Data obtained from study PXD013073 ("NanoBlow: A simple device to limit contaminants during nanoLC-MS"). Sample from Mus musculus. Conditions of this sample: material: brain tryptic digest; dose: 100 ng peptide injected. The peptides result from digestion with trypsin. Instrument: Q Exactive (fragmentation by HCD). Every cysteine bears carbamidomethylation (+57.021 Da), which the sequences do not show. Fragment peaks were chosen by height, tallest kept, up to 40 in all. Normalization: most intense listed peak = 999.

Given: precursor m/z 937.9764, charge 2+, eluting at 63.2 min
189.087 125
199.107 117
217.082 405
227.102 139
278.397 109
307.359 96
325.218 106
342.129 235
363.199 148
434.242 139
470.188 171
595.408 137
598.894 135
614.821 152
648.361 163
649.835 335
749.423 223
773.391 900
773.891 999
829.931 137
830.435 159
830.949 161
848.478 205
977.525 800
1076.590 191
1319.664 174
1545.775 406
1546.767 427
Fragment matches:
189.087	a2+
199.107	internal PE-CO
217.082	b2+
227.102	internal PE
342.129	internal PED
363.199	y3+
434.242	y4+
470.188	internal PEDQ
648.361	y6+
749.423	y7+
773.391	y14++
773.891	y14++ M+1
829.931	y15++
830.435	y15++ M+1
848.478	y8+
977.525	y9+
1076.590	y10+
1319.664	y12+
1545.775	y14+
1546.767	y14+ M+1
Best candidate: SELPEDQVEVTTLASTR
P(correct): 0.99
PTMs: none | Chemical formula: C78H131N21O32 | Calculated monoisotopic mass: 1873.9269 Da | Share of listed intensity explained: 84% | Cleavages seen: 10 of 16 | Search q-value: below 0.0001 | Source protein: Diacylglycerol lipase-alpha (Dagla, Q6WQJ1) | Order taken from the database: S1-E2, P4-E5, D6-Q7, T12-L13, S15-R17